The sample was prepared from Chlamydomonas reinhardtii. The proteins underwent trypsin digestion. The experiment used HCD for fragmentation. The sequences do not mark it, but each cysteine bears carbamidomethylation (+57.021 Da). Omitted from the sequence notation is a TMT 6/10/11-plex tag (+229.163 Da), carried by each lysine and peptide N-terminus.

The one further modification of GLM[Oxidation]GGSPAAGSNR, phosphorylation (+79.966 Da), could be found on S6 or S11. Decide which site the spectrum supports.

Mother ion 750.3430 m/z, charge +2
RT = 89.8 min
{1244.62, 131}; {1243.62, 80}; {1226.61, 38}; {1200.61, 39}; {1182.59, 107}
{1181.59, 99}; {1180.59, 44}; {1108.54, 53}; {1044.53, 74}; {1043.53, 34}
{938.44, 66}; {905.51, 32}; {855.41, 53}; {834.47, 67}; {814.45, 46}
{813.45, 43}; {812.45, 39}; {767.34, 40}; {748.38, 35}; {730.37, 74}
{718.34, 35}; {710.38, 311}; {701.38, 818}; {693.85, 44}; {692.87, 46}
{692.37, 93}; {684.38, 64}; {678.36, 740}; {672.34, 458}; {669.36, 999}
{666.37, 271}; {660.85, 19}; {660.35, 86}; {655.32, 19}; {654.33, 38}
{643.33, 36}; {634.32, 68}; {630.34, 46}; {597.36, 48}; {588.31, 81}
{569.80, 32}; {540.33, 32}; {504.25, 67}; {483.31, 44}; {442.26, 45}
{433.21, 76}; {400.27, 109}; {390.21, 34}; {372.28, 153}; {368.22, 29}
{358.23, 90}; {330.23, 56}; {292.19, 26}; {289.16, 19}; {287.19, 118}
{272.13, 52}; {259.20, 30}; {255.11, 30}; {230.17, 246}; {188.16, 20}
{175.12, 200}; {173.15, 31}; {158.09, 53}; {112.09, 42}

S6 is the modified position, so the peptide reads GLM[Oxidation]GGS[Phospho]PAAGSNR. Agreement with y(4) at 433.21, y(5) at 504.25 and y(7) at 672.34 is found for S6 but not for S11.

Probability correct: 90%
Fragment matches: 175.12 is y(1), 289.16 is y(2), 433.21 is y(4), 504.25 is y(5), 672.34 is y(7), 287.19 is b(1), 400.27 is b(2), 158.09 is y(1)-NH3, 272.13 is y(2)-NH3, 654.33 is y(7)-H2O, 655.32 is y(7)-NH3, 855.41 is y(10)-H3PO4, 483.31 is b(3)-CH4SO, 540.33 is b(4)-CH4SO, 597.36 is b(5)-CH4SO, 730.37 is b(6)-H3PO4, 259.20 is a(1), 372.28 is a(2), 718.34 is precursor-CH4SO^2, 112.09 is imm. R-NH3, 230.17 is cleaved tag